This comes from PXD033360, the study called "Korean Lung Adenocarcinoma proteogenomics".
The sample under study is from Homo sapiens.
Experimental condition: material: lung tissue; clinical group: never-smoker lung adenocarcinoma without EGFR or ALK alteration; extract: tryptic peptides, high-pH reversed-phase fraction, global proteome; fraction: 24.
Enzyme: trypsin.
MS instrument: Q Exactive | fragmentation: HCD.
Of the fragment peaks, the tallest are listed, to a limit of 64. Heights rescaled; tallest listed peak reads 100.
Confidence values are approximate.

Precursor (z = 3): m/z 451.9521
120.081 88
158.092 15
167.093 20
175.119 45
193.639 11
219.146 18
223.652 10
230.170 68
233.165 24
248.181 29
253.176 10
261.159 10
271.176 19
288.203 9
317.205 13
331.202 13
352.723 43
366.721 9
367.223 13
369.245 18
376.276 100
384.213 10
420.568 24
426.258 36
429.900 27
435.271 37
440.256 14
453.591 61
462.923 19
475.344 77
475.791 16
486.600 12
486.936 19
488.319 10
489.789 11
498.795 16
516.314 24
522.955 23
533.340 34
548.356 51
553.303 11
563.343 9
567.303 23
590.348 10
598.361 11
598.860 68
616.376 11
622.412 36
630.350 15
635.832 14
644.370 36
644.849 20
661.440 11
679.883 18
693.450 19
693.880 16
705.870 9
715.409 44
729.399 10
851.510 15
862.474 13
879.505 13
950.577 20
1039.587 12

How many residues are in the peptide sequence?
Residue count: 7.

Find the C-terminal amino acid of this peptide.
Lysine, written K.

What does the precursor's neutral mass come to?
(m/z − 1.00728) × 3 = 1352.834 Da.

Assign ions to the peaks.
120.081  immonium F
193.639  b1++
230.170  cleaved tag
331.202  b3++
366.721  b4++
376.276  y1
440.256  b5++
475.344  y2
489.789  b6++
516.314  b2-NH3
533.340  b2
622.412  y3
644.370  b3-NH3
693.450  y4
715.409  b4-NH3
851.510  a5
862.474  b5-NH3
879.505  b5

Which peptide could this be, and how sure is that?
#1 [TMT6plex]-RFQAFVK[TMT6plex] (secure, 99%)

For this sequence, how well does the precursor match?
The theoretical value, m/z 451.9518, yields a relative error of +0.8 ppm.

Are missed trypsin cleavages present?
Yes, 1: after R1.